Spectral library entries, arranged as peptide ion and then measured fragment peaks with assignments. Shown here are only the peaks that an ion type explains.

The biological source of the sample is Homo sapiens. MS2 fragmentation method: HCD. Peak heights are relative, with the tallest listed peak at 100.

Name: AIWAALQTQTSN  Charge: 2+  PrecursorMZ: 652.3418
mz[133.062]=98.2 y1
mz[157.135]=41.8 a2
mz[159.093]=84.8 immonium W
mz[185.131]=23.5 b2
mz[189.089]=13.8 int. TS
mz[202.085]=9.7 y2-H2O
mz[203.069]=33.1 y2-NH3
mz[212.105]=9.5 int. QT-H2O
mz[220.095]=57.5 y2
mz[230.114]=25.4 int. QT
mz[258.126]=21.3 int. WA
mz[303.133]=13.8 y3-H2O
mz[321.144]=45.0 y3
mz[329.165]=31.2 int. WAA
mz[331.165]=13.4 int. TQT
mz[371.211]=45.9 b3
mz[414.253]=12.7 a4
mz[431.194]=11.8 y4-H2O
mz[442.250]=70.8 b4
mz[449.204]=13.7 y4
mz[485.292]=35.5 a5
mz[513.288]=100.0 b5
mz[532.241]=20.4 y5-H2O
mz[550.254]=40.6 y5
mz[598.377]=19.5 a6
mz[626.374]=55.6 b6
mz[660.303]=21.4 y6-H2O
mz[678.314]=27.2 y6
mz[754.434]=11.8 b7
mz[773.389]=12.3 y7-H2O
mz[791.398]=21.5 y7
mz[844.426]=9.4 y8-H2O
mz[855.479]=10.2 b8
Confidence in the match: high, 99%

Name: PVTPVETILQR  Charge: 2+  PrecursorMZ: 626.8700
mz[101.071]=3.1 immonium Q
mz[169.133]=62.1 a2
mz[171.112]=3.7 int. TP-CO
mz[175.118]=9.1 y1
mz[197.128]=53.0 b2
mz[199.107]=3.4 int. TP
mz[201.123]=9.9 int. VT
mz[280.165]=4.1 b3-H2O
mz[298.175]=28.8 b3
mz[303.176]=2.1 y2
mz[326.170]=4.4 int. PVE
mz[416.260]=5.1 y3
mz[427.217]=4.1 int. TPVE
mz[478.280]=11.8 y8 2+
mz[519.799]=2.1 y9-H2O 2+
mz[528.804]=6.0 y9 2+
mz[529.346]=3.7 y4
mz[569.334]=2.0 y10-H2O 2+
mz[617.859]=4.3 prec-H2O 2+
mz[630.391]=14.7 y5
mz[741.425]=2.4 y6-H2O
mz[759.433]=24.5 y6
mz[858.502]=15.0 y7
mz[938.536]=2.2 y8-NH3
mz[955.554]=100.0 y8
mz[1056.601]=38.3 y9
mz[1155.670]=7.0 y10
Confidence in the match: fairly high, 90%

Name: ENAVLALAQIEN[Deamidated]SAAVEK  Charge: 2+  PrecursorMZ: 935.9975
mz[129.103]=23.0 y1-H2O
mz[130.087]=11.9 y1-NH3
mz[147.113]=23.1 y1
mz[201.124]=15.3 int. VE-CO
mz[229.119]=39.9 int. VE
mz[244.094]=14.2 b2
mz[258.146]=14.3 y2-H2O
mz[276.155]=18.8 y2
mz[285.156]=11.2 int. NAV
mz[297.121]=22.4 b3-H2O
mz[315.132]=55.5 b3
mz[375.227]=18.1 y3
mz[386.204]=11.0 a4
mz[396.190]=21.6 b4-H2O
mz[397.174]=23.5 b4-NH3
mz[414.201]=22.5 b4
mz[446.263]=23.8 y4
mz[510.261]=23.3 b5-NH3
mz[517.300]=15.4 y5
mz[527.285]=10.7 b5
mz[580.312]=12.5 b6-H2O
mz[581.297]=34.8 b6-NH3
mz[598.323]=24.1 b6
mz[604.334]=57.5 y6
mz[694.382]=15.7 b7-NH3
mz[719.361]=52.0 y7
mz[782.442]=12.6 b8
mz[830.399]=14.7 y8-H2O
mz[848.405]=52.6 y8
mz[961.496]=47.4 y9
mz[1071.541]=15.9 y10-H2O
mz[1072.525]=32.1 y10-NH3
mz[1089.553]=44.1 y10
mz[1160.586]=100.0 y11
mz[1273.672]=56.5 y12
mz[1344.710]=60.4 y13
mz[1457.795]=49.5 y14
Confidence in the match: high, 98%

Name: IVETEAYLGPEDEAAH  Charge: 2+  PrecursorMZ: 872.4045
mz[110.071]=3.0 immonium H
mz[156.076]=11.1 y1
mz[185.164]=23.6 a2
mz[201.086]=4.3 int. EA
mz[213.086]=6.7 int. ET-H2O
mz[213.159]=24.6 b2
mz[227.115]=6.6 y2
mz[229.118]=4.6 int. VE
mz[231.097]=7.0 int. ET
mz[284.123]=4.0 int. GPE
mz[298.150]=8.1 y3
mz[302.134]=7.5 int. TEA
mz[312.155]=4.1 int. VET-H2O
mz[324.118]=3.7 int. PED-H2O
mz[330.164]=4.0 int. VET
mz[342.129]=15.3 int. PED
mz[342.200]=9.3 b3
mz[360.139]=4.1 int. ETE
mz[364.149]=3.2 int. EAY
mz[399.149]=5.3 int. GPED
mz[425.237]=5.6 b4-H2O
mz[427.191]=6.6 y4
mz[431.174]=6.6 int. ETEA
mz[443.248]=5.1 b4
mz[465.199]=3.4 int. TEAY
mz[471.174]=3.0 int. PEDE
mz[477.231]=3.2 int. EAYL
mz[542.215]=9.3 y5
mz[554.282]=4.5 b5-H2O
mz[572.296]=4.1 b5
mz[613.241]=5.5 int. PEDEAA
mz[625.321]=6.7 b6-H2O
mz[643.330]=10.0 b6
mz[768.313]=33.6 y7
mz[788.377]=6.5 b7-H2O
mz[806.388]=9.0 b7
mz[807.329]=5.4 y8-H2O
mz[825.334]=100.0 y8
mz[938.418]=45.8 y9
mz[1101.481]=28.9 y10
mz[1172.517]=23.4 y11
mz[1283.543]=2.8 y12-H2O
mz[1301.560]=6.4 y12
mz[1402.612]=7.9 y13
mz[1531.651]=5.7 y14
Confidence in the match: high, 99%

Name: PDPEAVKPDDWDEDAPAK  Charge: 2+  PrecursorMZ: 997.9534
mz[129.103]=23.3 y1-H2O
mz[147.113]=7.4 y1
mz[213.089]=18.4 b2
mz[227.104]=44.1 int. PE
mz[298.142]=99.4 int. PEA
mz[315.204]=41.7 y3
mz[369.216]=42.1 y4-NH3
mz[386.242]=51.3 y4
mz[397.211]=60.7 int. PEAV
mz[510.216]=37.8 b5
mz[525.305]=13.0 int. PEAVK
mz[609.290]=18.7 b6
mz[630.317]=18.0 y6
mz[891.920]=54.0 y16 2+
mz[931.416]=19.5 y8
mz[1046.435]=14.1 y9
mz[1258.524]=100.0 y11
Confidence in the match: high, 99%